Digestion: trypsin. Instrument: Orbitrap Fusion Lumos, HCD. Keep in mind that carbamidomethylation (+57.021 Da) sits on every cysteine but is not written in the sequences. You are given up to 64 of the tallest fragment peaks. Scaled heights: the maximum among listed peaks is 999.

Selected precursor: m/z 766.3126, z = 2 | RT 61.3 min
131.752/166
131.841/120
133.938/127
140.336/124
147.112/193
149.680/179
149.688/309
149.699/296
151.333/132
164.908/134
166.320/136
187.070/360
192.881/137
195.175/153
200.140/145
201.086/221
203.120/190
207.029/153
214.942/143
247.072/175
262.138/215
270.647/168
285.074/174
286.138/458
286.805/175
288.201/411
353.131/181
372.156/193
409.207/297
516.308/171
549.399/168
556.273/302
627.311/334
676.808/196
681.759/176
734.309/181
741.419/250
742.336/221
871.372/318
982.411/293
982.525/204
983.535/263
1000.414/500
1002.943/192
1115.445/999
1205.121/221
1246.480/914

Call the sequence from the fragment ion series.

For precursor m/z 766.3126 and charge 2+: neutral mass 1530.611 Da.

The y series goes from the C-terminus, and its starting value is water plus a proton (19.018):
y1 147.112: +128.094 = K
y2 262.138: +115.026 = D
y3 409.207: +147.069 = F
y4 556.273: +147.066 = F
y5 627.311: +71.038 = A
y6 742.336: +115.025 = D
y7 871.372: +129.036 = E
y8 1000.414: +129.042 = E
y9 1115.445: +115.031 = D
y10 1246.480: +131.035 = M
Between the last y ion and the whole peptide (MH+): 285.14 = tentatively E + R, or V + W, order unknown

b series, N-terminal end first, starting from the mass of a proton (1.007):
b? 187.070: +186.063 = tentatively W, or A + D, or E + G, order unknown
b? 286.138: +99.068 = V

Putting the steps together: [gap 186.063]VMDEEDAFFDK. This is not a full sequence.

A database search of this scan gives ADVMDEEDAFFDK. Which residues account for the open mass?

- AD: calculated 186.064, observed 186.063
Whole peptide: calculated 1530.618 Da, measured 1530.611.

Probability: 0.99
Peaks accounted for: 1115.445: y9, 1246.480: y10, 1000.414: y8, 286.138: b3, 187.070: b2, 627.311: y5, 871.372: y7, 556.273: y4, 409.207: y3, 982.411: y8-H2O, 742.336: y6, 262.138: y2, 147.112: y1, 247.072: int. MD